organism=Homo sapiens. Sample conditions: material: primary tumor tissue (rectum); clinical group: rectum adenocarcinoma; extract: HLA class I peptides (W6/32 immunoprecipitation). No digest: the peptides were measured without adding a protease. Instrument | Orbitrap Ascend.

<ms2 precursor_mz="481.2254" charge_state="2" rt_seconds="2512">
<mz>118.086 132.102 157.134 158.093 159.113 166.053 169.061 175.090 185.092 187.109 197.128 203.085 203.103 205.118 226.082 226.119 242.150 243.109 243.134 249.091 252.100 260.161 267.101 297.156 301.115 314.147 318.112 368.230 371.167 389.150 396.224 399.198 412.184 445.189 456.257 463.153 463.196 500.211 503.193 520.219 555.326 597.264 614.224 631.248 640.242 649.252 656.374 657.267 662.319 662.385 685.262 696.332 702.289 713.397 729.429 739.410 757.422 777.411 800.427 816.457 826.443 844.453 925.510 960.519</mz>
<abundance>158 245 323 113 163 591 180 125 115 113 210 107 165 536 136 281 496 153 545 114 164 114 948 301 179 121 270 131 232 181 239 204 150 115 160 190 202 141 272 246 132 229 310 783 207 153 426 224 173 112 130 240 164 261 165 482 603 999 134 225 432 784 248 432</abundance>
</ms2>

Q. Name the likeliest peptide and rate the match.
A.
#1 MADANQAQL	0.99

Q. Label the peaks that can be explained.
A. y1 = 132.102, y2 = 260.161, b2 = 203.085, b3 = 318.112, b4 = 389.150, b5 = 503.193, b6 = 631.248, b7 = 702.289, y2-H2O = 242.150, y2-NH3 = 243.134, b6-NH3 = 614.224, b7-NH3 = 685.262, a2 = 175.090
Apparently also in the isolation window: AIDRVTTSV (2+), giving y1 = 118.086, y2 = 205.118, b4 = 456.257, b5 = 555.326, b6 = 656.374, y6 = 662.385, b7 = 757.422, y7 = 777.411, b8 = 844.453